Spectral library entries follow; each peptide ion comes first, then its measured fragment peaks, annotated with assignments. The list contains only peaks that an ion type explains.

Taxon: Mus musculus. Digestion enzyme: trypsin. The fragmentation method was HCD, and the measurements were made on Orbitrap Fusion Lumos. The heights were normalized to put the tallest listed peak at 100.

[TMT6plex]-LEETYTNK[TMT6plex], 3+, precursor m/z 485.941
* 136.076, 100 Imm-Y
* 601.340, 87 b3
* 702.387, 66 b4
* 376.276, 63 y1
* 490.319, 62 y2
* 591.367, 57 y3
* 230.170, 55 tag ion
* 472.297, 47 b2
* 684.377, 43 b4-H2O
* 674.392, 28 a4
* 573.346, 23 a3
* 343.254, 21 b1
* 473.294, 18 y2-NH3
* 837.456, 12 a5
* 315.260, 10 a1
* 865.450, 9 b5
* 444.302, 9 a2
* 237.123, 6 internal TY-CO
* 754.430, 5 y4
* 847.440, 5 b5-H2O
* 736.419, 3 y4-H2O
* 265.119, 3 internal TY
* 948.487, 3 b6-H2O
* 216.098, 2 internal TN
* 583.329, 2 b3-H2O
Estimated probability: 99%